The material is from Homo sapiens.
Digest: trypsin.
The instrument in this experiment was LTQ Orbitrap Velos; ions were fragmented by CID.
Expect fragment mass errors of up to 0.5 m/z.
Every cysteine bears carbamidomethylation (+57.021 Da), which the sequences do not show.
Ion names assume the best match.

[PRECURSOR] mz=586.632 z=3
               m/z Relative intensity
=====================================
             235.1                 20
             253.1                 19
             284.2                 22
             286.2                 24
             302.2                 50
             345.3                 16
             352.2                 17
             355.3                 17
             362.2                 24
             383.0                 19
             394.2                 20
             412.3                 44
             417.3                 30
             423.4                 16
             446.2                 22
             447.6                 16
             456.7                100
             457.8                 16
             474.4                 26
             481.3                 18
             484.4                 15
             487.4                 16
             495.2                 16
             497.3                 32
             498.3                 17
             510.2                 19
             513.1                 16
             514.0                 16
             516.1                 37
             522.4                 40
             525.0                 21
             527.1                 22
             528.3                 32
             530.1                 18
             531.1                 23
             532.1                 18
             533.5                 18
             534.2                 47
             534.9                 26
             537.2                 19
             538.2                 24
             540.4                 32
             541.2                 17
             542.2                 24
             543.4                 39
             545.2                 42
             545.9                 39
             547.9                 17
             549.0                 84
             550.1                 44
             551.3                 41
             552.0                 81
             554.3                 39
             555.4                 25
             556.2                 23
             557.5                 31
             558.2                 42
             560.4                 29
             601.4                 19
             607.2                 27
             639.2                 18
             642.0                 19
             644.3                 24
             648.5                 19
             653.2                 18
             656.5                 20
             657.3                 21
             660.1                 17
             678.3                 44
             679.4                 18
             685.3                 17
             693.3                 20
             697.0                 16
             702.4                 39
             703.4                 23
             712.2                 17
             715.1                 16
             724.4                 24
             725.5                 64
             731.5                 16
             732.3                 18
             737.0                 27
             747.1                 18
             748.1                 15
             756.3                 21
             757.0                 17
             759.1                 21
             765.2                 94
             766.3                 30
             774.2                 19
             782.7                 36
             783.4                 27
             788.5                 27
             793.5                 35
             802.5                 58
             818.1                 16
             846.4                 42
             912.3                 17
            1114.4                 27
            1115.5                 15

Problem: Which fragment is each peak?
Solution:
* 355.3 = y(3)+
* 394.2 = y(4)-H2O+
* 412.3 = y(4)+
* 446.2 = b(4)+
* 456.7 = y(8)++
* 497.3 = b(9)++
* 522.4 = y(14)+++
* 545.2 = b(5)+
* 558.2 = y(10)++
* 607.2 = y(11)++
* 644.3 = b(6)+
* 678.3 = y(6)+
* 679.4 = y(6)+ iso1
* 702.4 = b(13)++
* 725.5 = y(13)++
* 765.2 = y(7)+
* 766.3 = y(7)+ iso1
* 782.7 = y(14)++
* 802.5 = b(15)++
* 846.4 = b(8)+
* 912.3 = y(8)+
* 1114.4 = y(10)+
* 1115.5 = y(10)+ iso1

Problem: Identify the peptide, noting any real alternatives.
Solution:
1. GK[Label:13C(6)15N(2)]DHVVSDFSEHGSLK[Label:13C(6)15N(2)] (confidence 99%)